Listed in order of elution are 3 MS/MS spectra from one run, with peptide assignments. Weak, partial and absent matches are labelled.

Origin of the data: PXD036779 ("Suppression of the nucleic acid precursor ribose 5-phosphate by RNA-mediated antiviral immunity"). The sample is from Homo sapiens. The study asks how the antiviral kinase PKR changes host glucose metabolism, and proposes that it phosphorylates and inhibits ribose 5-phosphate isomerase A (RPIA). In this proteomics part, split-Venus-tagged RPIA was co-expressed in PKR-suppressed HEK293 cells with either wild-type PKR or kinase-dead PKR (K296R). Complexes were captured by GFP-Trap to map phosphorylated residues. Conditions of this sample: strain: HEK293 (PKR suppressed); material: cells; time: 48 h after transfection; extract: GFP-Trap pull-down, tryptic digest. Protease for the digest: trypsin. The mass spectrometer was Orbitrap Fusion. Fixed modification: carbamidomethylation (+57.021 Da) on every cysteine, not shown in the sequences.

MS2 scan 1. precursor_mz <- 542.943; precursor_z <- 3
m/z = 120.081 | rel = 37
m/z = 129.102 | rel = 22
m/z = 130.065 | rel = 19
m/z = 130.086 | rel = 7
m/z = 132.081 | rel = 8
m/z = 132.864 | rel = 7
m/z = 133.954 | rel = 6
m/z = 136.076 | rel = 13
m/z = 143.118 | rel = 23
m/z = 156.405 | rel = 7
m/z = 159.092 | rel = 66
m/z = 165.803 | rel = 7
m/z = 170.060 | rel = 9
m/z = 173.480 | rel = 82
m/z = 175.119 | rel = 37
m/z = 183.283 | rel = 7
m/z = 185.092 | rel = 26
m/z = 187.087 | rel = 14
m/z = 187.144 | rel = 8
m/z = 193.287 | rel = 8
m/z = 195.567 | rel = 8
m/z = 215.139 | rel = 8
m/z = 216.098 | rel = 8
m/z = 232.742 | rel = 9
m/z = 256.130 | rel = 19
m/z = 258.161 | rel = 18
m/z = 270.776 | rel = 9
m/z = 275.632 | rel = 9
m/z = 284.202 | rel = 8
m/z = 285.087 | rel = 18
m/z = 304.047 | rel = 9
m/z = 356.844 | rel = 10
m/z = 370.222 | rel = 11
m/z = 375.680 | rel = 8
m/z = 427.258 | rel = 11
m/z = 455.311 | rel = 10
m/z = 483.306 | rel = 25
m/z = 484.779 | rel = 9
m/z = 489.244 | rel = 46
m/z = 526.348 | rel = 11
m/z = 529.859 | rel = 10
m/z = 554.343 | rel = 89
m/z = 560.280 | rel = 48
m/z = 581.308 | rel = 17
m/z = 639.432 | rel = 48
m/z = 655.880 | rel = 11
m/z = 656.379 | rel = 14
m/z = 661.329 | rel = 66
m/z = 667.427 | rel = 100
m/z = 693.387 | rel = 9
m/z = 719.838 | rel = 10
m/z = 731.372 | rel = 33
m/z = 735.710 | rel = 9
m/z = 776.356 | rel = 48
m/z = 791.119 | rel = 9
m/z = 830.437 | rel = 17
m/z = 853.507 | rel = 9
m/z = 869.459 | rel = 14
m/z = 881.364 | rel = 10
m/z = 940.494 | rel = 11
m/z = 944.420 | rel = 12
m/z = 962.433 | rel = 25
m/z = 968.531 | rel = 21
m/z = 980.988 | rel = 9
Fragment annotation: none made
Possible sequences: no reliable match

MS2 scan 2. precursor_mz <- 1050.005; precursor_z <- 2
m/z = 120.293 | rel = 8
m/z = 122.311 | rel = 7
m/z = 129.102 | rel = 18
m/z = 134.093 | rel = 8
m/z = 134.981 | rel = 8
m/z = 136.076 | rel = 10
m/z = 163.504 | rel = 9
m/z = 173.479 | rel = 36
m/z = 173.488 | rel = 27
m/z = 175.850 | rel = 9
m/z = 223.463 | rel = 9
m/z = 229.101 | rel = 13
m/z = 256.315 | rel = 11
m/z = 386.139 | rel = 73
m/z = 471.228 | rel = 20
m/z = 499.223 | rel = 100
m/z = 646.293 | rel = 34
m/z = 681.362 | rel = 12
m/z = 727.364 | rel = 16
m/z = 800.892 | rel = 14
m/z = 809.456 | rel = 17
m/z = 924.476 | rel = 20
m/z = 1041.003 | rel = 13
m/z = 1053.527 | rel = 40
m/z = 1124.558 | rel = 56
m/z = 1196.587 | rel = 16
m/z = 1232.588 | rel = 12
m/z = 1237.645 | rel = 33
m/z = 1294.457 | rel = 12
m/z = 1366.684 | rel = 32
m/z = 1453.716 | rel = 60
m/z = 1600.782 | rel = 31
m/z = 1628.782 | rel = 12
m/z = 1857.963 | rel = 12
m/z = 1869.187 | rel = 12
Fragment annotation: none made
Possible sequences: not identified

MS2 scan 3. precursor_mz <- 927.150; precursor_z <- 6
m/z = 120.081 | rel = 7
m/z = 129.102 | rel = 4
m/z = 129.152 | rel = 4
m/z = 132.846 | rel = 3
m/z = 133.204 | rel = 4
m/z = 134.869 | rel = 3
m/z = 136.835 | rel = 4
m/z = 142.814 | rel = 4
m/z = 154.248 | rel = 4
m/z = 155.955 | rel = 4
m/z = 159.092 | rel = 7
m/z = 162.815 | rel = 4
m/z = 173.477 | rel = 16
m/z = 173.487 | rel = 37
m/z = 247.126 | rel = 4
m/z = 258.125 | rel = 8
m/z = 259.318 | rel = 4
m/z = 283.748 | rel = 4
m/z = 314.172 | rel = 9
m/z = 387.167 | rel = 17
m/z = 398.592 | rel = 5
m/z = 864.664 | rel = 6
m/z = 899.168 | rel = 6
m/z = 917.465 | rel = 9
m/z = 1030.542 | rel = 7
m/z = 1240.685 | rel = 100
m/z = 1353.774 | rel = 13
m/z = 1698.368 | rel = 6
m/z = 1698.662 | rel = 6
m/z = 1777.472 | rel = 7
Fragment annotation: none made
Possible sequences: unidentified